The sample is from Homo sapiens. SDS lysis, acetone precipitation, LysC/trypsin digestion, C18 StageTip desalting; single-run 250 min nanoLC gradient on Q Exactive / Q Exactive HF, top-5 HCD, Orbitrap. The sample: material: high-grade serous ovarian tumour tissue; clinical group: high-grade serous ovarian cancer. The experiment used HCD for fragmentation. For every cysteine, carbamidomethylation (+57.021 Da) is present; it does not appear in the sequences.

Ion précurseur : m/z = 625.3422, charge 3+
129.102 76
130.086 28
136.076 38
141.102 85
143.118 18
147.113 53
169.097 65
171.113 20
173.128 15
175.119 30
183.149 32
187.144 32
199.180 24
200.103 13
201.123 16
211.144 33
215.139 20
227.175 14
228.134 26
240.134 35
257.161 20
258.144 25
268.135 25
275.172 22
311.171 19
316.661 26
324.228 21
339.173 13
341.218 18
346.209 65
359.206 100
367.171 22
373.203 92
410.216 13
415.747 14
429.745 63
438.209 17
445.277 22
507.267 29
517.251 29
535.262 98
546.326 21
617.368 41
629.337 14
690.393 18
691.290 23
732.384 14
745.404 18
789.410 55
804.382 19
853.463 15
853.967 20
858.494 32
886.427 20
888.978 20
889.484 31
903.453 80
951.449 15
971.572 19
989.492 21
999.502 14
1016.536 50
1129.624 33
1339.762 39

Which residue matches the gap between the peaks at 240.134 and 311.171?
Subtraction gives 71.037, which matches the residue mass of alanine (A) (71.037).

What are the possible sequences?
PAAASHPLLLNGDATVAQK
Probability correct: 99%

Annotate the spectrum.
{"129.102": "y1-H2O+", "130.086": "y1-NH3+", "141.102": "a2+", "143.118": "internal VA-CO", "147.113": "y1+", "169.097": "b2+", "171.113": "internal VA", "173.128": "internal TV-CO", "183.149": "internal PL-CO", "199.180": "internal LL-CO", "200.103": "internal AQ", "201.123": "internal TV", "211.144": "internal PL", "227.175": "internal LL", "228.134": "internal LN", "240.134": "b3+", "257.161": "y2-H2O+", "258.144": "y2-NH3+", "268.135": "b6++", "275.172": "y2+", "311.171": "b4+", "316.661": "b7++", "324.228": "internal PLL", "341.218": "internal LLN", "346.209": "y3+", "367.171": "internal AASH", "373.203": "b8++", "429.745": "b9++", "445.277": "y4+", "507.267": "a6+", "517.251": "b6-H2O+", "535.262": "b6+", "546.326": "y5+", "617.368": "y6+", "629.337": "b13++", "732.384": "y7+", "745.404": "b8+", "789.410": "y8+", "853.463": "y17++", "853.967": "y17++ isotope", "886.427": "y9-NH3+", "888.978": "y18++", "889.484": "y18++ isotope", "903.453": "y9+", "971.572": "b10+", "999.502": "y10-NH3+", "1016.536": "y10+", "1129.624": "y11+", "1339.762": "y13+"}